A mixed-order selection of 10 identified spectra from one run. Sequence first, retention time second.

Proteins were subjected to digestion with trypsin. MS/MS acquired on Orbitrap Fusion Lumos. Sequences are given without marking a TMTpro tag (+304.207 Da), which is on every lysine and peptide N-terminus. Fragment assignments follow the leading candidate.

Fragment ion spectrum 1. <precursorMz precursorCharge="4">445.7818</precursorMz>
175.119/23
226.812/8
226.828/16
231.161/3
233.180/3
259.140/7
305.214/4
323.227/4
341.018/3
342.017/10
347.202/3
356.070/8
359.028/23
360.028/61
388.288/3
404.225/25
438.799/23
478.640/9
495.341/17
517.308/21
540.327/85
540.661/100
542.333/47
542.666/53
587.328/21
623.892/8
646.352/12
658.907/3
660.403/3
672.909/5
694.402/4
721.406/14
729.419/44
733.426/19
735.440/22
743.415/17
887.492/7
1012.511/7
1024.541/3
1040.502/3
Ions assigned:
175.119 y1 +R
347.202 y3 +AT
404.225 y4 +G
517.308 y5 +L
646.352 y6 +E
887.492 y8 +LQ
660.403 y9++ +K
231.161 b1++ +R
478.640 b7+++
259.140 y2-NH3
438.799 b2-NH3++
495.341 b3-NH3++
623.892 b5-NH3++
305.214 whole tag
Putative IDs: {"RKLQELGATR": "very high, 99%"}
Elution time: 44.9 minutes

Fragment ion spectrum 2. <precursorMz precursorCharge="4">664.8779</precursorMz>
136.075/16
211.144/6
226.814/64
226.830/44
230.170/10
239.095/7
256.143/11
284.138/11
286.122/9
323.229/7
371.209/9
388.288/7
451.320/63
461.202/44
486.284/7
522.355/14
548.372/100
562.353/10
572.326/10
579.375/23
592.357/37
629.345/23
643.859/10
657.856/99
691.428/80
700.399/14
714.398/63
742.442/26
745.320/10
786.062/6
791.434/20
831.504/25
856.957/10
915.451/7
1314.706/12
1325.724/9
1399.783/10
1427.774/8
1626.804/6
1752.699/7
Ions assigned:
451.320 y1 +K
548.372 y2 +P
831.504 y4 +PW
700.399 y10++
486.284 b7++
572.326 b9++ +AT
629.345 b11++ +GG
1314.706 b12 +G
657.856 b12++
1427.774 b13 +I
714.398 b13++
791.434 b15++ +PG
856.957 b16++ +M
211.144 internal IP
256.143 internal PW-CO
284.138 internal PW
286.122 internal PGM
Putative IDs: {"RAEAAPAATGGGIPGMLPWPK": "very high, 99%"}
Elution time: 80.2 minutes

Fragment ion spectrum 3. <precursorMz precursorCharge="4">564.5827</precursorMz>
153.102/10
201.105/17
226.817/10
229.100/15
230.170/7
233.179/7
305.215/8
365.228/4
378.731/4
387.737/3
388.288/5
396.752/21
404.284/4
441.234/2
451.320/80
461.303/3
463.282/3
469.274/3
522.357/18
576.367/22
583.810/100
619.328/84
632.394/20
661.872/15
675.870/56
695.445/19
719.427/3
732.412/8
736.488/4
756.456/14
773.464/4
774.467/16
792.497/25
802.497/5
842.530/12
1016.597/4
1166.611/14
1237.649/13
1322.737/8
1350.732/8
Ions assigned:
451.320 y1 +K
695.445 y3 +ML
792.497 y4 +P
396.752 y4++
469.274 b5++
1166.611 b8 +GGD
583.810 b8++
1237.649 b9 +A
619.328 b9++
1350.732 b10 +L
675.870 b10++
732.412 b11++ +I
1322.737 a10
201.105 internal PM-CO
229.100 internal PM
305.215 whole tag
Putative IDs: {"RFSLEGGDALIPMLK": "very high, 99%"}
Elution time: 85.4 minutes

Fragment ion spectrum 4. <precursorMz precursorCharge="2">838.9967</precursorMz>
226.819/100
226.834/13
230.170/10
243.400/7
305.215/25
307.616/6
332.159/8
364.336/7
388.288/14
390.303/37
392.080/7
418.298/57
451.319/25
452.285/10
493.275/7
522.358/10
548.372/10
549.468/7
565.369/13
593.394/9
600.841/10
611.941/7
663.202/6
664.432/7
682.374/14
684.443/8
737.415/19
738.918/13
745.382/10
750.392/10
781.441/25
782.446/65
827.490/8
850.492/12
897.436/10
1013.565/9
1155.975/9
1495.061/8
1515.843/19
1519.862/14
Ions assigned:
451.319 y1 +K
522.358 y2 +A
593.394 y3 +A
664.432 y4 +A
827.490 y5 +Y
452.285 b1 +F
737.415 b4 +GVE
850.492 b5 +I
1013.565 b6 +Y
305.215 whole tag
Putative IDs: {"FGVEIYAAAK": "very high, 99%"}
Elution time: 77.4 minutes

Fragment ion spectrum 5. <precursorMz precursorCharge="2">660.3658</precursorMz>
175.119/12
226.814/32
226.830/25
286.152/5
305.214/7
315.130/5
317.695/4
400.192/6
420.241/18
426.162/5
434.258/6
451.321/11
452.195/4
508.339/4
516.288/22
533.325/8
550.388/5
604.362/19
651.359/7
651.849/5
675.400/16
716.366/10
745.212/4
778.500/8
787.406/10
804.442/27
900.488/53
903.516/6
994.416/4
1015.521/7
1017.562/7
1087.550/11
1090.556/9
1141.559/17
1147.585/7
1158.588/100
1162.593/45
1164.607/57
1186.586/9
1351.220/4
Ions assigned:
175.119 y1 +R
516.288 y5
716.366 y7 +AE
787.406 y8 +A
900.488 y9 +L
420.241 b1 +D
533.325 b2 +L
604.362 b3 +A
675.400 b4 +A
804.442 b5 +E
903.516 b6 +V
1017.562 b7 +N
286.152 y3-NH3
400.192 y4-NH3
651.359 precursor-H2O++
651.849 precursor-NH3++
305.214 whole tag
Putative IDs: {"DLAAEVNAGR": "very high, 99%"}
Elution time: 49.5 minutes

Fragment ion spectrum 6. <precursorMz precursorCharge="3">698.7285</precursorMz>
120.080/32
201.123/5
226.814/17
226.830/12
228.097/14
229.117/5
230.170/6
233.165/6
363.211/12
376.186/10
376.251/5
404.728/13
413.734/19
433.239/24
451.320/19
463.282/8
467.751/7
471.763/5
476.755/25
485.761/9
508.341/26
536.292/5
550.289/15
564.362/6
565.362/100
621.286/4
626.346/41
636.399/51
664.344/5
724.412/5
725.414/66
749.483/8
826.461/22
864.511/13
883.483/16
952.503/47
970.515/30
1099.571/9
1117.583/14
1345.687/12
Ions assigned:
451.320 y1 +K
508.341 y2 +G
565.362 y3 +G
636.399 y4 +A
749.483 y5 +L
864.511 y6 +D
376.251 b1 +A
463.282 b2 +S
626.346 b3 +Y
725.414 b4 +V
826.461 b5 +T
883.483 b6 +G
970.515 b7 +S
1117.583 b8 +F
1345.687 b10 +ID
952.503 b7-H2O
1099.571 b8-H2O
201.123 internal VT
229.117 internal ID
376.186 internal FID
120.080 imm F
Putative IDs: {"ASYVTGSFIDLAGGK": "very high, 99%"}
Elution time: 83.5 minutes

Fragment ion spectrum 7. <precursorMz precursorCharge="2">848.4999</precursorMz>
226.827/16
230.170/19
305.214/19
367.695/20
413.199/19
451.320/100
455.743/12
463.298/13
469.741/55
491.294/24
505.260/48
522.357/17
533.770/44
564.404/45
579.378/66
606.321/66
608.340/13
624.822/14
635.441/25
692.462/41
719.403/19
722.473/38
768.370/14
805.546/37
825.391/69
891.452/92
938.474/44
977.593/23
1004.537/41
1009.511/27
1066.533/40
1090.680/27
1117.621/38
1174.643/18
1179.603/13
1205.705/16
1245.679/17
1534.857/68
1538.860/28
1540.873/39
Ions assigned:
451.320 y1 +K
522.357 y2 +A
579.378 y3 +G
692.462 y4 +L
805.546 y5 +I
977.593 y7 +GD
1090.680 y8 +L
1205.705 y9 +D
491.294 b1 +W
606.321 b2 +D
719.403 b3 +L
891.452 b5 +GD
1004.537 b6 +I
1117.621 b7 +L
1174.643 b8 +G
1245.679 b9 +A
463.298 a1
305.214 whole tag
Putative IDs: {"WDLGDILGAK": "very high, 99%"}
Elution time: 88.5 minutes

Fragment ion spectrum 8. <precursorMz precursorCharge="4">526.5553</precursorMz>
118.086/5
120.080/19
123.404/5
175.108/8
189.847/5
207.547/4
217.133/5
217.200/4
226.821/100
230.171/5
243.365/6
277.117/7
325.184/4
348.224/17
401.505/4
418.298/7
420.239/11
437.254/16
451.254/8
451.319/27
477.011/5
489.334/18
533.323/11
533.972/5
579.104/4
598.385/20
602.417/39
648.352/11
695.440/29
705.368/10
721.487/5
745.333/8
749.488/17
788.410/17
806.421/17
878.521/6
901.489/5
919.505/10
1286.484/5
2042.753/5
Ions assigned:
451.319 y1 +K
598.385 y2 +F
695.440 y3 +P
348.224 y3++
420.239 b1 +D
533.323 b2 +L
648.352 b3 +D
705.368 b4 +G
806.421 b5 +T
919.505 b6 +I
788.410 b5-H2O
901.489 b6-H2O
120.080 imm F
Putative IDs: {"DLDGTILATGFPFK": "very high, 99%"}
Elution time: 89.4 minutes

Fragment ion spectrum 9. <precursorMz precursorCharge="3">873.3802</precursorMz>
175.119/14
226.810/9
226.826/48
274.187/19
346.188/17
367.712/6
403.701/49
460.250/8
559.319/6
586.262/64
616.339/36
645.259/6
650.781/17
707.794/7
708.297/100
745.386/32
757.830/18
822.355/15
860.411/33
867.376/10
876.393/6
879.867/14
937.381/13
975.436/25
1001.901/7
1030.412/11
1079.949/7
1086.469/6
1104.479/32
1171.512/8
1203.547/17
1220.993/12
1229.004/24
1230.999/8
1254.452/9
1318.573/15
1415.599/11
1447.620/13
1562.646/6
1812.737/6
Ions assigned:
175.119 y1 +R
274.187 y2 +V
460.250 y4 +GE
559.319 y5 +V
616.339 y6 +G
745.386 y7 +E
860.411 y8 +D
975.436 y9 +D
1104.479 y10 +E
1203.547 y11 +V
1318.573 y12 +D
1447.620 y13 +E
1562.646 y14 +D
1812.737 y16 +SY
346.188 b3++ +RDD
403.701 b4++ +D
1171.512 b7 +SYD
586.262 b7++
650.781 b8++ +E
1415.599 b9 +D
708.297 b9++
757.830 b10++ +V
822.355 b11++ +E
879.867 b12++ +D
937.381 b13++ +D
1001.901 b14++ +E
1030.412 b15++ +G
1079.949 b16++ +V
1086.469 y10-H2O
876.393 b5-NH3
867.376 precursor-H2O+++
Putative IDs: {"RDDDSYDEDVEDDEGVGEVR": "very high, 99%"}
Elution time: 46.2 minutes

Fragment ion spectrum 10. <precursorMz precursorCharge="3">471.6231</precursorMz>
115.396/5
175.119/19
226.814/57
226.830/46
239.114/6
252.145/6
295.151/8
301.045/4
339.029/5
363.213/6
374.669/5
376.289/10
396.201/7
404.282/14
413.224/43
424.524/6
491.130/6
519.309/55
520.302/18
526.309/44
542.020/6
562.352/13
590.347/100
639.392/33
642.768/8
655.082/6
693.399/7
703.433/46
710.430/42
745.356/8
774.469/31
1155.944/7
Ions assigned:
175.119 y1 +R
413.224 y3 +TH
526.309 y4 +I
639.392 y5 +L
710.430 y6 +A
404.282 b1 +V
519.309 b2 +D
590.347 b3 +A
703.433 b4 +L
774.469 b5 +A
295.151 y2-NH3
396.201 y3-NH3
693.399 y6-NH3
376.289 a1
562.352 a3
239.114 internal TH
Putative IDs: {"VDALALITHR": "very high, 99%"}
Elution time: 75.8 minutes